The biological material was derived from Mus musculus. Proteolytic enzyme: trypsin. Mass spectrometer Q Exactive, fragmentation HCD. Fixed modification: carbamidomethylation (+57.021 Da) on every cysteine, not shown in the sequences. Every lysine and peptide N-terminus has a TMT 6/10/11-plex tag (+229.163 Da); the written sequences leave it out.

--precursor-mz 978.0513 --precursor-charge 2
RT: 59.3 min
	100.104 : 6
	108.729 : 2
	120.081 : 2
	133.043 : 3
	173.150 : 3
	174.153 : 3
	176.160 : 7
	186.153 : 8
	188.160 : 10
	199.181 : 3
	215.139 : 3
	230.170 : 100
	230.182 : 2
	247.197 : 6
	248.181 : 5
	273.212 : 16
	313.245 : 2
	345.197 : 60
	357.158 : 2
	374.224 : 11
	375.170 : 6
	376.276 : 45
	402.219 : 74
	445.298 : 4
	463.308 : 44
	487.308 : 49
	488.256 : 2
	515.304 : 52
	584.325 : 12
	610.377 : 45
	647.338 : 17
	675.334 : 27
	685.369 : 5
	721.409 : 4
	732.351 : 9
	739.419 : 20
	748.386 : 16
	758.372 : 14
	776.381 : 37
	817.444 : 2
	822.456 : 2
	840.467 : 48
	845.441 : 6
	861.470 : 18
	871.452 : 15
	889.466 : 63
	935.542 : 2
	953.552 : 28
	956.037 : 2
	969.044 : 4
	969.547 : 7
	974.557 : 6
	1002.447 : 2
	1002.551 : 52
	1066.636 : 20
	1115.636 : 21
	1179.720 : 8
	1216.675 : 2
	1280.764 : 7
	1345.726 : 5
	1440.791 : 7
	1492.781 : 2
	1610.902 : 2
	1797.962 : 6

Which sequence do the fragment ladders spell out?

The precursor sits at m/z 978.0513 with charge 2+, so the neutral mass is 1954.088 Da.

y series (read from the C-terminus; start 19.018, water plus a proton):
y1 376.276: +357.258 = K(+229.16)
y2 463.308: +87.032 = S
y3 610.377: +147.069 = F
y4 739.419: +129.042 = E
y5 840.467: +101.048 = T
y6 953.552: +113.085 = L/I
y7 1066.636: +113.084 = L/I
y8 1179.720: +113.084 = L/I
y9 1280.764: +101.044 = T
y10 1440.791: +160.027 = C(+57.02)
y12 1610.902: +170.111 = a gap that may be A + V, or G + L/I (this step gives no order)
Remaining mass between the last y ion and MH+: 344.19 = D with the terminal +229.16

Reading from the N-terminal end, the b series starts at a proton (1.007):
b1 345.197: +344.190 = D with the terminal +229.16
b2 402.219: +57.022 = G
b3 515.304: +113.085 = L/I
b4 675.334: +160.030 = C(+57.02)
b5 776.381: +101.047 = T
b6 889.466: +113.085 = L/I
b7 1002.551: +113.085 = L/I
b8 1115.636: +113.085 = L/I
b9 1216.675: +101.039 = T
b10 1345.726: +129.051 = E
b11 1492.781: +147.055 = F
From the last b ion to the whole peptide (MH+ - H2O): 444.30 = a gap that may be K(+229.16) + S (this step gives no order)

The matching peptide is DGICTLLITEFSK; 1954.085 Da is its calculated mass. Note that the steps do not separate L from I.

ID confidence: near certain
Ions assigned: [(120.081, "imm(F)"), (133.043, "imm(C(cam))"), (215.139, "int. TL"), (230.170, "whole tag"), (345.197, "b1"), (357.158, "int. ICT-H2O"), (374.224, "a2"), (375.170, "int. ICT"), (376.276, "y1"), (402.219, "b2"), (445.298, "y2-H2O"), (463.308, "y2"), (487.308, "a3"), (488.256, "int. ICTL"), (515.304, "b3"), (610.377, "y3"), (647.338, "a4"), (675.334, "b4"), (721.409, "y4-H2O"), (739.419, "y4"), (748.386, "a5"), (758.372, "b5-H2O"), (776.381, "b5"), (822.456, "y5-H2O"), (840.467, "y5"), (861.470, "a6"), (871.452, "b6-H2O"), (889.466, "b6"), (935.542, "y6-H2O"), (953.552, "y6"), (969.044, "p-H2O 2+"), (969.547, "p-H2O 2+ M+1"), (974.557, "a7"), (1002.551, "b7"), (1066.636, "y7"), (1115.636, "b8"), (1179.720, "y8"), (1216.675, "b9"), (1280.764, "y9"), (1345.726, "b10"), (1440.791, "y10"), (1492.781, "b11"), (1610.902, "y12")]